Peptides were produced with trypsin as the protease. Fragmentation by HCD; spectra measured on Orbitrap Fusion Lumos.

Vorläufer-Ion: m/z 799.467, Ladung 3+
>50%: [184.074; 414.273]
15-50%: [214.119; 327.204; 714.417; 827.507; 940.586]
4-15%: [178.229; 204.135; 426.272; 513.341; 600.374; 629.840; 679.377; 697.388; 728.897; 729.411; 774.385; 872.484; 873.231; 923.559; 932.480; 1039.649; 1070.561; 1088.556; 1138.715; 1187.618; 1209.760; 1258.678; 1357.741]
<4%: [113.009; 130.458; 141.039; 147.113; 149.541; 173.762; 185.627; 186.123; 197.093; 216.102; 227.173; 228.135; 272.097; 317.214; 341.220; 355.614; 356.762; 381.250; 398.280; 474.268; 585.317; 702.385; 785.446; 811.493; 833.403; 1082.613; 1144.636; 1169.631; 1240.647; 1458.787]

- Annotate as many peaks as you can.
  147.113 -> y1; 186.123 -> a2; 197.093 -> b2-NH3; 204.135 -> y2; 214.119 -> b2; 228.135 -> internal-NL; 327.204 -> b3; 341.220 -> internal-LLN; 398.280 -> a4; 414.273 -> y4; 426.272 -> b4; 513.341 -> y5; 600.374 -> y6; 697.388 -> y7-NH3; 702.385 -> b6; 714.417 -> y7; 827.507 -> y8; 872.484 -> b8; 923.559 -> y9-NH3; 940.586 -> y9; 1039.649 -> y10; 1070.561 -> b10-H2O; 1088.556 -> b10; 1138.715 -> y11; 1169.631 -> b11-H2O; 1209.760 -> y12; 1258.678 -> b12; 1357.741 -> b13

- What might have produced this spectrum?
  {"VNLVFEGIDTVAVVLLNSVPIGK": "confident"}

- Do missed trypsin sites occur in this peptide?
  No site was missed.

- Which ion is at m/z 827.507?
  The identity of the m/z 827.507 peak is y8: the last 8 residues (LNSVPIGK), charge 1+.